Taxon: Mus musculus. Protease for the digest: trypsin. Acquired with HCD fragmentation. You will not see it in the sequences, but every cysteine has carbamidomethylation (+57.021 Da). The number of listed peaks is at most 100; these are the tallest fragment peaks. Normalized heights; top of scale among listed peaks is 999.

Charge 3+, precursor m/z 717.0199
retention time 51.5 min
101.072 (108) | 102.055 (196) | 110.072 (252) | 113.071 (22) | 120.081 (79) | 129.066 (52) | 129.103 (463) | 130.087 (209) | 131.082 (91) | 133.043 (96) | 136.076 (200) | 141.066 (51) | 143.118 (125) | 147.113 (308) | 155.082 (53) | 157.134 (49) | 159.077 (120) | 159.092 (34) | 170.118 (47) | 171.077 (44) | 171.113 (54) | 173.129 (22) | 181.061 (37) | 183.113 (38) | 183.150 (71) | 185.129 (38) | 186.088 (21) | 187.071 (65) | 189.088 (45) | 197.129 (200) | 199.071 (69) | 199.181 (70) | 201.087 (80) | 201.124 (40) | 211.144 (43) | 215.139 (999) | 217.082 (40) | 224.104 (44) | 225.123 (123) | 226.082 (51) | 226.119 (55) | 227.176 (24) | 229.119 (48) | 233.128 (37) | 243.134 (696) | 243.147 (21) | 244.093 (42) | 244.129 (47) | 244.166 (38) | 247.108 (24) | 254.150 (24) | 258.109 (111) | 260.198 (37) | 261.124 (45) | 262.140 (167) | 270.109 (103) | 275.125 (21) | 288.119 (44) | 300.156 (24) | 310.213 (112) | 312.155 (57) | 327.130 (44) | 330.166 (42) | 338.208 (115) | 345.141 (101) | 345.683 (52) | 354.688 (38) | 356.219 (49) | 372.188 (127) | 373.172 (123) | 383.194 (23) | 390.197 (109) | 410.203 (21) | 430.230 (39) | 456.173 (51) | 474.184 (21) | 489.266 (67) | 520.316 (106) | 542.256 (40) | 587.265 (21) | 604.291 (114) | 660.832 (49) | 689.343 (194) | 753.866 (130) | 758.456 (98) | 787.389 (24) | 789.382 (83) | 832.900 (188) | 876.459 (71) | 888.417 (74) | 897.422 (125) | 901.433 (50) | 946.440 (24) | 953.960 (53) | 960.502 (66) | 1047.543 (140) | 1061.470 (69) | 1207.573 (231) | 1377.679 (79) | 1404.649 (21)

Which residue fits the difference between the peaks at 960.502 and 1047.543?
A gap of 87.041 fits serine (S), residue mass 87.032.

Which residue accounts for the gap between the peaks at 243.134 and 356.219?
The difference is 113.085, which corresponds to leucine or isoleucine (L/I), residue mass 113.084.

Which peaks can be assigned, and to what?
147.113 -> y1+ +K, 262.140 -> y2+ +D, 390.197 -> y3+ +Q, 489.266 -> y4+ +V, 758.456 -> y6+ +RL, 960.502 -> y8+ +SD, 1047.543 -> y9+ +S, 1207.573 -> y10+ +C, 604.291 -> y10++, 660.832 -> y11++ +I, 1377.679 -> y12+ +G, 689.343 -> y12++, 753.866 -> y13++ +E, 789.382 -> y14++ +A, 832.900 -> y15++ +S, 897.422 -> y16++ +E, 953.960 -> y17++ +I, 243.134 -> b2+ +EL, 356.219 -> b3+ +I, 129.103 -> y1-H2O+, 130.087 -> y1-NH3+, 244.129 -> y2-H2O+, 372.188 -> y3-H2O+, 373.172 -> y3-NH3+, 888.417 -> y16-H2O++, 225.123 -> b2-H2O+, 338.208 -> b3-H2O+, 102.055 -> a1+, 215.139 -> a2+, 131.082 -> int SA-CO, 141.066 -> int SA-H2O, 143.118 -> int GI-CO, 159.077 -> int SA, 171.113 -> int GI, 187.071 -> int EG, 189.088 -> int ES-CO, 199.071 -> int ES-H2O, 199.181 -> int LI-CO, 201.087 -> int AE, 217.082 -> int ES, 227.176 -> int LI, 244.093 -> int QD, 258.109 -> int AEG, 270.109 -> int ESA-H2O, 288.119 -> int ESA, 300.156 -> int EGI, 312.155 -> int IES-H2O, 330.166 -> int IES, 345.141 -> int SAEG, 101.072 -> imm Q, 133.043 -> imm C(cam)

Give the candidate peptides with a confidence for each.
ELIESAEGICSSDRLVQDK
Confidence: 99%